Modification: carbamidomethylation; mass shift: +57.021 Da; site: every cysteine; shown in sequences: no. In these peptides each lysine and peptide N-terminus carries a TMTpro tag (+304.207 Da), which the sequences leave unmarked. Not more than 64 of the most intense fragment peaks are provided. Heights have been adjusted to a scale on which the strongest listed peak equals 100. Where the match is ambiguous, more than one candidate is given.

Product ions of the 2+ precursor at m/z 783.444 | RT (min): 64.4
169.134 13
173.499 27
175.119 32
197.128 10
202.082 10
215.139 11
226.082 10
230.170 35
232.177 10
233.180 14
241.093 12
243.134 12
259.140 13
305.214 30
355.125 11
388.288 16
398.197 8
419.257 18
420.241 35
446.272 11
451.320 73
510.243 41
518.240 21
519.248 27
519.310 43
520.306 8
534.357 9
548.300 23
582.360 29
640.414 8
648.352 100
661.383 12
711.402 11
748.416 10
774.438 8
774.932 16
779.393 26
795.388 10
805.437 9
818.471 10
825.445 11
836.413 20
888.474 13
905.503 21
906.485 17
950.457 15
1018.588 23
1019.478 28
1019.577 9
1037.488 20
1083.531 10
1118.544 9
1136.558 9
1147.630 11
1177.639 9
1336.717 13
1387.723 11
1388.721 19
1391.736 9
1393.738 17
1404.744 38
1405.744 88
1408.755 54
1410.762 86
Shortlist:
- NELSGTLTGLTR: 99%
Modified residues: only the fixed ones; Chemical formula: C60[13C]7H117N17[15N]2O23; Theoretical neutral mass: 1564.8745 Da; Matched intensity: 22%; Cleavages seen: 10 of 11; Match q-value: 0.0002; From protein: threonine--tRNA ligase (Tars3, A0A8I6AAW1); Position in protein: 510-521; Protein's organism: Rattus norvegicus; Stretches of unproven order: L10-T11
Peak labels:
* 175.119 = y1
* 259.140 = y2-NH3
* 305.214 = tag ion
* 419.257 = b1
* 446.272 = y4
* 520.306 = a2
* 548.300 = b2
* 661.383 = b3
* 748.416 = b4
* 774.438 = p-H2O++
* 774.932 = p-NH3++
* 805.437 = b5
* 818.471 = y8
* 888.474 = b6-H2O
* 905.503 = y9
* 906.485 = b6
* 1018.588 = y10
* 1019.577 = b7
* 1147.630 = y11
* 1177.639 = b9
Probable co-eluting peptide: DVEM(ox)GNSVIEENEMK/3 at m/z 783.39, with y1 451.320, b2 519.310, y2 582.360, b3 648.352, y3 711.402, b4 795.388, y4 825.445, y6 1083.531

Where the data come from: Species: Rattus norvegicus. Sample conditions: material: whole brain. Proteolytic enzyme: trypsin. Acquisition details: instrument Orbitrap Fusion, fragmentation HCD.